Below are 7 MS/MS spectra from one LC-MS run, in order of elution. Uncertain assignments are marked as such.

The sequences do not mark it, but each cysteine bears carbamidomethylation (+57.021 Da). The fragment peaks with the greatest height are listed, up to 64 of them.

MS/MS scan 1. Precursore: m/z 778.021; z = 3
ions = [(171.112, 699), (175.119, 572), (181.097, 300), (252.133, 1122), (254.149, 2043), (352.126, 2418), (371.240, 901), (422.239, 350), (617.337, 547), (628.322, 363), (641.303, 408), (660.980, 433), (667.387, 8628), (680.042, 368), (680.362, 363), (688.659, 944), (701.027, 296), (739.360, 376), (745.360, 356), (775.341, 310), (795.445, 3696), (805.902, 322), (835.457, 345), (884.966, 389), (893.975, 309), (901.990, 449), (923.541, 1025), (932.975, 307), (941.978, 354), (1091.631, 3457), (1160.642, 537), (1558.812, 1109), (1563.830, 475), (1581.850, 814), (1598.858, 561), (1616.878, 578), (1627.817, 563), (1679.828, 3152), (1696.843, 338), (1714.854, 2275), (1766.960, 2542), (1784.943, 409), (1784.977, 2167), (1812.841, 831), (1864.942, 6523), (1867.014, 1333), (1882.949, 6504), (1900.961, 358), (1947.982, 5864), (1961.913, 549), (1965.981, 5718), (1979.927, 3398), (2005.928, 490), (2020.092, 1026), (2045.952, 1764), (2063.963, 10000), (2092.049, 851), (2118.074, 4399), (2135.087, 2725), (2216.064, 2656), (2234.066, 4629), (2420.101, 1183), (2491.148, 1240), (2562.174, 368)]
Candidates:
1) AVT(+79.97)PASS(+79.97)AKTS(+79.97)PAKQPAQPVR | 0.55
2) AVT(+79.97)PASSAKT(+79.97)S(+79.97)PAKQPAQPVR | 0.25
3) AVT(+79.97)PAS(+79.97)SAKTS(+79.97)PAKQPAQPVR | 0.15
4) AVT(+79.97)PASS(+79.97)AKT(+79.97)SPAKQPAQPVR | 0.05
These differ only in where the modification sits.
Peak labels (top candidate): 171.112: b2, 175.119: y1, 254.149: b3-H3PO4, 352.126: b3, 371.240: y3, 422.239: b5-H3PO4, 660.980: y18^3, 667.387: y6, 745.360: precursor-H3PO4^3, 795.445: y7, 923.541: y8, 941.978: y18-H3PO4^2, 1091.631: y10, 1160.642: y11-H3PO4, 1558.812: y14, 1627.817: y15-H3PO4, 1714.854: y16-H3PO4, 1812.841: y16, 1882.949: y18-H3PO4, 2063.963: y19-H3PO4

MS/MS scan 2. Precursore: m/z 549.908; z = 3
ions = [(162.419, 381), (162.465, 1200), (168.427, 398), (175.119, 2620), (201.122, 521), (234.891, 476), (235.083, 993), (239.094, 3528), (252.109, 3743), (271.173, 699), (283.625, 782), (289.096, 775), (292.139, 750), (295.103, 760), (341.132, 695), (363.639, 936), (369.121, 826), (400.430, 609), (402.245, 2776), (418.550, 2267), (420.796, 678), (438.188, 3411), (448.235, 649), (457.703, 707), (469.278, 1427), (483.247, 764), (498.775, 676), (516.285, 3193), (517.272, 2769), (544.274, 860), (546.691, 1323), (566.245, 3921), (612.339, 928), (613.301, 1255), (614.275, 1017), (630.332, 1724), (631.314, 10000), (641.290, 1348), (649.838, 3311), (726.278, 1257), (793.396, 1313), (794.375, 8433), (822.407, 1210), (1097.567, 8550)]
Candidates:
1) NHWQCQYNN(+0.98)NIR | 0.60
2) NHWQCQYN(+0.98)NNIR | 0.25
3) none of these | 0.15
These differ only in where the modification sits.
Peak labels (top candidate): 175.119: y1, 235.083: b2-NH3, 252.109: b2, 271.173: y2-NH3, 283.625: b4^2, 289.096: internal QC, 363.639: b5^2, 402.245: y3, 438.188: b3, 517.272: y4, 566.245: b4, 631.314: y5, 726.278: b5, 794.375: y6

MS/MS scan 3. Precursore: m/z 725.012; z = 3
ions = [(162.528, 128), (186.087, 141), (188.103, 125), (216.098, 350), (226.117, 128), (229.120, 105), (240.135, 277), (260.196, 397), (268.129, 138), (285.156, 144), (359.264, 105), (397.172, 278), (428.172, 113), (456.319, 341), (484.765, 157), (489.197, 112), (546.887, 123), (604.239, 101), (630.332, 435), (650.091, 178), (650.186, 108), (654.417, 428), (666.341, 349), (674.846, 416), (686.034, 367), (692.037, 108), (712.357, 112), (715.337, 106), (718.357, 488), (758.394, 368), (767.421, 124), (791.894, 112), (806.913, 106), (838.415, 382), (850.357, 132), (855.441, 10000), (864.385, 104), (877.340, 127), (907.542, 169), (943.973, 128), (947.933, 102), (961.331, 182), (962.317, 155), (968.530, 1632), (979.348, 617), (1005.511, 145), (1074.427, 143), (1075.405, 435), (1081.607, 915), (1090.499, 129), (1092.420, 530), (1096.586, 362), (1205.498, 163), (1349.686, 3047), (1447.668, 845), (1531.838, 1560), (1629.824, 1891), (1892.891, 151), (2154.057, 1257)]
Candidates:
1) NTSDAN(+0.98)SCQIIIPQNQVNR | 0.80
2) NTSDANSCQ(+0.98)IIIPQNQVNR | 0.05
3) none of these | 0.15
These differ only in where the modification sits.
Peak labels (top candidate): 188.103: a2, 216.098: b2, 226.117: internal PQ, 484.765: y8^2, 489.197: b5, 630.332: y5, 758.394: y6, 838.415: y7-NH3, 855.441: y7, 961.331: b9-H2O, 962.317: b9-NH3, 968.530: y8, 979.348: b9, 1074.427: b10-H2O, 1075.405: b10-NH3, 1081.607: y9, 1092.420: b10, 1205.498: b11

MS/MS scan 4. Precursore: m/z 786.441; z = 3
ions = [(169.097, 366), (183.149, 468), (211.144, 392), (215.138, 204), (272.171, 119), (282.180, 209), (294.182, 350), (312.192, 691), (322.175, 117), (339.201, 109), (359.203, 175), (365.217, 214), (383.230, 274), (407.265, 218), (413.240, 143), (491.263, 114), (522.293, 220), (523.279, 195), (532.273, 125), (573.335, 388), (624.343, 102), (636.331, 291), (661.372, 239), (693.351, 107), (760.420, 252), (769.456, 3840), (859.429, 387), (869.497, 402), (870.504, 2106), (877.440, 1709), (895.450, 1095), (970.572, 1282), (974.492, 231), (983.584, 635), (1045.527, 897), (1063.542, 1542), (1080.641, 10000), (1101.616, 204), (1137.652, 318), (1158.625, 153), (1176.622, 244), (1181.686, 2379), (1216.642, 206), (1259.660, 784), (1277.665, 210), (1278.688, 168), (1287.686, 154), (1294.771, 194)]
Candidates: no peptide assigned

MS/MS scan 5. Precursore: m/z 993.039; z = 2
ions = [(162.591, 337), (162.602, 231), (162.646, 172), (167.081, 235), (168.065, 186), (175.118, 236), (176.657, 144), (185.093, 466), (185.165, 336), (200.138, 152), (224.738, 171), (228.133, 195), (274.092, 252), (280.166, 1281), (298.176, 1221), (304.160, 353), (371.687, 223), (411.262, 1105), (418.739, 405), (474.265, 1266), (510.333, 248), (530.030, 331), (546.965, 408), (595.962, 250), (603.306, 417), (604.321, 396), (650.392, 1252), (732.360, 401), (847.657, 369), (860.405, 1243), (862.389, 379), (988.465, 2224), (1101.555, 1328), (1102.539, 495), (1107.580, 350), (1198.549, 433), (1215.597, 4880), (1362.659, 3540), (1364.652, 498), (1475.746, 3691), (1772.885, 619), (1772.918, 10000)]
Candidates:
1) IVPSLLFNLQQEEGVE(+14.02)R | 0.45
2) IVPSLLFNLQQEE(+14.02)GVER | 0.10
3) none of these | 0.45
These differ only in where the modification sits.
Peak labels (top candidate): 167.081: internal PS-H2O, 175.118: y1, 185.093: internal PS, 185.165: a2, 200.138: internal NL-CO, 228.133: internal NL, 280.166: internal PSL-H2O, 298.176: internal PSL, 411.262: internal PSLL, 474.265: y4, 510.333: b5, 603.306: y5, 732.360: y6, 860.405: y7, 988.465: y8, 1101.555: y9, 1198.549: y10-NH3, 1215.597: y10, 1362.659: y11, 1475.746: y12, 1772.918: y15

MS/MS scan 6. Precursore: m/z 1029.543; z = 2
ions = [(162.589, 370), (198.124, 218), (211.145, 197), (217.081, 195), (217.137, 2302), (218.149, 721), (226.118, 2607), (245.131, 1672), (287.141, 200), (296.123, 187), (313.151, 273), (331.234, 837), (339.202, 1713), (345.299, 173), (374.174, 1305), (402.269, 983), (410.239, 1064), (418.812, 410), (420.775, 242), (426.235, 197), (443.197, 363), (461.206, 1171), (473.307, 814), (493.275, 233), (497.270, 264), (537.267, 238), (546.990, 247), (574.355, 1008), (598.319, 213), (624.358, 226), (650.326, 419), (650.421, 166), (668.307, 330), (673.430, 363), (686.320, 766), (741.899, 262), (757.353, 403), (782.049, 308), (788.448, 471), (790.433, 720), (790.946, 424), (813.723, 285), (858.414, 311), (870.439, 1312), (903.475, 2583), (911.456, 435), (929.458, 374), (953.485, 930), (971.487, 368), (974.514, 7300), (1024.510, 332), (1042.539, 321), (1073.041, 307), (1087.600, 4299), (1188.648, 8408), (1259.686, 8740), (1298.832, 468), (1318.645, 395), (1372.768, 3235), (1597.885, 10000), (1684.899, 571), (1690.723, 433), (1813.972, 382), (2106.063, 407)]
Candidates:
1) MLESPQLATLADDVTAALAK | 0.99
Peak labels: 198.124: internal PQ-CO, 217.081: internal ES, 217.137: a2, 218.149: y2, 226.118: internal PQ, 245.131: b2, 313.151: internal SPQ, 331.234: y3, 339.202: internal PQL, 374.174: b3, 402.269: y4, 410.239: internal PQLA, 426.235: internal SPQL, 443.197: b4-H2O, 461.206: b4, 473.307: y5, 574.355: y6, 668.307: b6-H2O, 673.430: y7, 686.320: b6, 788.448: y8, 790.433: y16-H2O^2, 870.439: b8, 903.475: y9, 953.485: b9-H2O, 971.487: b9, 974.514: y10, 1087.600: y11, 1188.648: y12, 1259.686: y13, 1372.768: y14, 1597.885: y16, 1684.899: y17

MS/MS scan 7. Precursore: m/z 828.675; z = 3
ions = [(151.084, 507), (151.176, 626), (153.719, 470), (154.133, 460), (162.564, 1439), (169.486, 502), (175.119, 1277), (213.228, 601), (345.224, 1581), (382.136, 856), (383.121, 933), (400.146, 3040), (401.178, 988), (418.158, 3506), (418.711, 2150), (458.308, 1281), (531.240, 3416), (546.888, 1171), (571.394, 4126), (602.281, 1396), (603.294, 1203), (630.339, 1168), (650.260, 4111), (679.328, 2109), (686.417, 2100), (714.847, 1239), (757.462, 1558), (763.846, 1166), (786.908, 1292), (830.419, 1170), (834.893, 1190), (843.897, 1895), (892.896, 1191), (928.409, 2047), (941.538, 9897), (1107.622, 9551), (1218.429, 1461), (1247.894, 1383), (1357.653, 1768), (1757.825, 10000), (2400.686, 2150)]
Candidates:
1) GDSSAIAGS(+79.97)NAST(+79.97)PS(+79.97)PSADLLGLR | 0.35
2) GDSSAIAGSNAS(+79.97)T(+79.97)PS(+79.97)PSADLLGLR | 0.30
3) GDSSAIAGS(+79.97)NAS(+79.97)TPS(+79.97)PSADLLGLR | 0.20
These differ only in where the modification sits.
Peak labels (top candidate): 175.119: y1, 345.224: y3, 400.146: b5-H2O, 418.158: b5, 458.308: y4, 531.240: b6, 571.394: y5, 602.281: b7, 603.294: y11^2, 686.417: y6, 757.462: y7, 763.846: y14-H2O^2, 892.896: y17-H3PO4^2, 928.409: y18-H3PO4^2, 941.538: y9, 1107.622: y11-H3PO4

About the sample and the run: Sampled organism(s): Carassius carassius. Protease used: trypsin. The data come from Q Exactive.